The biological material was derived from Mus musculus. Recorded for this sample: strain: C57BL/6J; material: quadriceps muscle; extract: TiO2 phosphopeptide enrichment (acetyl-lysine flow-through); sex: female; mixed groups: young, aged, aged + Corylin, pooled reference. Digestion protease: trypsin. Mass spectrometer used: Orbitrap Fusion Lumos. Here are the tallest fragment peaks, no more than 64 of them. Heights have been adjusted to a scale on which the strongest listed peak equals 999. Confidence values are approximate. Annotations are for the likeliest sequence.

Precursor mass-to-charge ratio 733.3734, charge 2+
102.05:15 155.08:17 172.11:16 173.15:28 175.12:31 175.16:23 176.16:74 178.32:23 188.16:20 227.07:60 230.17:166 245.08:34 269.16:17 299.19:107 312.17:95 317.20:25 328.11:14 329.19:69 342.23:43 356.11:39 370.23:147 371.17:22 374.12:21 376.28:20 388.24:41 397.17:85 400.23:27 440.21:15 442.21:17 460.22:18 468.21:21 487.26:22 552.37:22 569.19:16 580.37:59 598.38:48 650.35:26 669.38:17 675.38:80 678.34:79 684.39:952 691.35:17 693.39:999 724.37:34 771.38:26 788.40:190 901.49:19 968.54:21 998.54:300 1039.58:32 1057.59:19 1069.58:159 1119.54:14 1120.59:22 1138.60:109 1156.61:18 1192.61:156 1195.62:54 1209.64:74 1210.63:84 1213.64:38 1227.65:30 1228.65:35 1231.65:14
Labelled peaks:
ion	m/z
y1	175.12
y3	329.19
y4	400.23
y5	487.26
y7	691.35
y8	788.40
y9	901.49
y10	998.54
y11	1069.58
b1	397.17
b2	468.21
b4	678.34
y3-NH3	312.17
y8-NH3	771.38
b2-H3PO4	370.23
b4-H3PO4	580.37
b8-H3PO4	968.54
b9-H3PO4	1039.58
b9-H2O	1119.54
a2	440.21
a4	650.35
precursor-H3PO4++	684.39
precursor-H2O++	724.37
int PG	155.08
int PGFSA	460.22
tag ion	230.17
Proposed peptides:
* (+229.16)-S(+79.97)APLPGFSAPGR: high
Modifications: a TMT 6/10/11-plex tag on the N-terminus and phosphorylation on S1
Molecular formula: C60[13C]4H102N16[15N]O20P
Source protein: Heat shock protein beta-6 (Hspb6, Q5EBG6)
Residues: 16-27
Organism: Mus musculus
Neutral mass: 1464.732 Da
Residues the ladder does not order: G6-F7, P10-G11